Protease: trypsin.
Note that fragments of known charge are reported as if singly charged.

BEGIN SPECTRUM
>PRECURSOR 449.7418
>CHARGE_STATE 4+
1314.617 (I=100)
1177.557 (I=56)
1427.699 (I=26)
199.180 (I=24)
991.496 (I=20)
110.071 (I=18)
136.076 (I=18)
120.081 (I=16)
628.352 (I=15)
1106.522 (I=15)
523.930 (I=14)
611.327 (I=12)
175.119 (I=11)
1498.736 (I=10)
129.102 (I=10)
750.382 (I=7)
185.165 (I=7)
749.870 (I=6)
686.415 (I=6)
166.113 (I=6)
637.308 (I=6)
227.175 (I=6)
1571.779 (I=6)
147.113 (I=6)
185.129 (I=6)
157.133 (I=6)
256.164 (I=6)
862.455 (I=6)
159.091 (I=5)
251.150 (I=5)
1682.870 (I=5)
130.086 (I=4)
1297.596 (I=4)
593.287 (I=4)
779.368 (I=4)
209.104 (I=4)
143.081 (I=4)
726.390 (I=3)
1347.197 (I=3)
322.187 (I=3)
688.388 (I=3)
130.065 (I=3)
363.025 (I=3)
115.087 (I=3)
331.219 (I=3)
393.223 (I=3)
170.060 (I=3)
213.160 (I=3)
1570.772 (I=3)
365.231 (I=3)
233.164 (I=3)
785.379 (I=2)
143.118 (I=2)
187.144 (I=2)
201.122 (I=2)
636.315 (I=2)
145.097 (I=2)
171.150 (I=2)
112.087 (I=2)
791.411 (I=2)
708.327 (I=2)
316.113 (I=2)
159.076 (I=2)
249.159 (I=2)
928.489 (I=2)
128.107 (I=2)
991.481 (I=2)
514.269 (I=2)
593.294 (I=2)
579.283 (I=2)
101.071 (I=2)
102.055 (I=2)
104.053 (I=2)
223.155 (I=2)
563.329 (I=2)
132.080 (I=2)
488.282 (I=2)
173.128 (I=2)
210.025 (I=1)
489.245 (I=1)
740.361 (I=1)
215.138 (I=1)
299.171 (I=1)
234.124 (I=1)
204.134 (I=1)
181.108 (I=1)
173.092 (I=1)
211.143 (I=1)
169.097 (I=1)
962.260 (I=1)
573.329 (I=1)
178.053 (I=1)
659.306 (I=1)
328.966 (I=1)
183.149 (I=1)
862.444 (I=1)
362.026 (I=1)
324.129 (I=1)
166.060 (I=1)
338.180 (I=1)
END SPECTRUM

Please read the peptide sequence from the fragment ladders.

Taking the precursor at m/z 449.7418 with its charge of 4+, we get a neutral mass of 1794.938 Da.

We read the y series from the C-terminus, starting from water plus a proton (19.018):
y1 175.119: +156.101 = R
y2 331.219: +156.100 = R
y? 628.352: +297.133 = a gap, not read here
y? 791.411: +163.059 = Y
y? 862.455: +71.044 = A
y? 991.496: +129.041 = E
y? 1106.522: +115.026 = D
y? 1177.557: +71.035 = A
y? 1314.617: +137.060 = H
y? 1427.699: +113.082 = L/I
y? 1498.736: +71.037 = A
y? 1682.870: +184.134 = a gap (could be A + L/I, in either order)
From the final y ion to the whole peptide (MH+): 113.08 = L/I

The steps fix L[184.134 Da]ALHADEAY[297.133 Da]RR, where a mass stands for residues that they leave open. I and L are not distinguished.

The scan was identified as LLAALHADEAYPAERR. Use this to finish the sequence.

- LA: calculated 184.121, observed 184.134
- PAE: calculated 297.132, observed 297.133
The peptide's calculated mass is 1794.938 Da.

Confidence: very high
Ions assigned: y1 (175.12), y2 (331.22), y2++ (166.11), y5 (628.35), y6 (791.41), y7 (862.46), y8 (991.50), y9 (1106.52), y10 (1177.56), y11 (1314.62), y12 (1427.70), y13 (1498.74), y13++ (749.87), y14+++ (523.93), y15 (1682.87), b2 (227.18), y4-NH3 (514.27), y5-NH3 (611.33), y11-NH3 (1297.60), a2 (199.18), internal-AA-CO (115.09), internal-AA (143.08), internal-LA-CO (157.13), internal-PA (169.10), internal-HA-CO (181.11), internal-LA (185.13), internal-HA (209.10), internal-LH-CO (223.16), internal-LH (251.15), internal-LAA (256.16), internal-ADE (316.11), internal-ALH (322.19), internal-HAD (324.13), internal-AALH (393.22), Imm-E (102.06), Imm-H (110.07), Imm-R-NH3 (112.09), Imm-Y (136.08)